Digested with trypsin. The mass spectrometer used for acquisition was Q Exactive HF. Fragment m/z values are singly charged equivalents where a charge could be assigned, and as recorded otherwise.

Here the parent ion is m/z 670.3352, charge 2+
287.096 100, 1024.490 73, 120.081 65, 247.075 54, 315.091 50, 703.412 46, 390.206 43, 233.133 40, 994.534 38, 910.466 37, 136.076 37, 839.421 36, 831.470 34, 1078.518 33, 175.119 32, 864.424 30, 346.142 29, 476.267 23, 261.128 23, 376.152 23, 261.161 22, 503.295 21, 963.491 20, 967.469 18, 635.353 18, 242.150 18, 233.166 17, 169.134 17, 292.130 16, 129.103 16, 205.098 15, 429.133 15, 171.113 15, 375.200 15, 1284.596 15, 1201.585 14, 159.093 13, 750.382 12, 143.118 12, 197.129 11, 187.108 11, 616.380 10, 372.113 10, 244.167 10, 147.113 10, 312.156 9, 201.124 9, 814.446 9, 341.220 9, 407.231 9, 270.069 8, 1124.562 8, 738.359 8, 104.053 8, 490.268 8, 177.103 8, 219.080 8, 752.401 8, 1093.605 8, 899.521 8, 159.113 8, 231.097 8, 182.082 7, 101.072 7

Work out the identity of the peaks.
175.119 = y1 | 390.206 = y4 | 503.295 = y5 | 616.380 = y6 | 703.412 = y7 | 831.470 = y8 | 994.534 = y9 | 1093.605 = y10 | 247.075 = b2 | 346.142 = b3 | 814.446 = y8-NH3 | 407.231 = y8-H2O++ | 219.080 = a2 | 341.220 = int(ILGG) | 101.072 = imm Q | 104.053 = imm M | 136.076 = imm Y

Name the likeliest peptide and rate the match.
1) MDVYQSILGGTR 0.99